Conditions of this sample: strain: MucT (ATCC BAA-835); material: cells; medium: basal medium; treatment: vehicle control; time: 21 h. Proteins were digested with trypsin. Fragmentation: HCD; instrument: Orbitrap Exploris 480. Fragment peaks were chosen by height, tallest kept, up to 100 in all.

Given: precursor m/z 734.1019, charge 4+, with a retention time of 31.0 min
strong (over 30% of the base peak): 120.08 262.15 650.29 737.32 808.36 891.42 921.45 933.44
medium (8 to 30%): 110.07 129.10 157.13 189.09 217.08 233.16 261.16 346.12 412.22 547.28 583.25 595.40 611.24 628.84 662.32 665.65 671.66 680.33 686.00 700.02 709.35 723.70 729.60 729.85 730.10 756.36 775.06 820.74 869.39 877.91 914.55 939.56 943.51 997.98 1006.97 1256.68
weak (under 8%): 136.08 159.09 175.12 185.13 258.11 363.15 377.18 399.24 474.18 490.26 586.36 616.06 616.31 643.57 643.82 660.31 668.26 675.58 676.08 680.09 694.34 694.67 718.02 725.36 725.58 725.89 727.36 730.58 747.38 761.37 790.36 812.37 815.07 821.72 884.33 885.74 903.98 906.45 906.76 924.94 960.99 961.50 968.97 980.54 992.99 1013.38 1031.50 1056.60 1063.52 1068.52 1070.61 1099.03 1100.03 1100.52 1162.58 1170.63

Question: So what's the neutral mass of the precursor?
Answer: Mass (neutral) 2932.378 Da, computed as (m/z − 1.00728) × 4.

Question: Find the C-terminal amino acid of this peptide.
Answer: R, arginine.

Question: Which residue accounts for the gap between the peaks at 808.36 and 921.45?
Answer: The peaks are 113.09 apart, matching leucine or isoleucine (L/I) with residue mass 113.08.

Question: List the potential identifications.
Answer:
1. SEEQHGSEENGGIRINKFLASCGIDSR (confidence 99%)

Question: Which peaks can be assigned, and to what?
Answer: 110.07 (imm(H)), 120.08 (imm(F)), 157.13 (int LA-28), 175.12 (y_1), 185.13 (int LA), 189.09 (a_2), 217.08 (b_2), 233.16 (int FL-28), 258.11 (int EQ), 261.16 (int FL), 262.15 (y_2), 346.12 (b_3), 377.18 (y_3), 474.18 (b_4), 490.26 (y_4), 547.28 (y_5), 583.25 (a_5), 611.24 (b_5), 650.29 (y_6), 668.26 (b_6), 671.66 (b_18^3), 709.35 (b_19^3), 729.60 (precursor-18^4), 729.85 (precursor-17^4), 730.10 (precursor-17^4 13C), 737.32 (y_7), 775.06 (y_22^3), 808.36 (y_8), 812.37 (b_15^2), 820.74 (y_23^3), 869.39 (b_16^2), 884.33 (b_8), 891.42 (b_25^3), 903.98 (y_17^2), 906.45 (y_25^3), 921.45 (y_9), 924.94 (b_17-17^2), 933.44 (b_17^2), 997.98 (b_18-18^2), 1006.97 (b_18^2), 1013.38 (b_9), 1063.52 (b_19^2), 1068.52 (y_10), 1099.03 (b_20^2)
Likely co-fragmented peptide: VIWMSEKPLLPR (2+), giving 399.24 (b_3), 595.40 (y_5), 939.56 (y_8), 1070.61 (y_9), 1256.68 (y_10)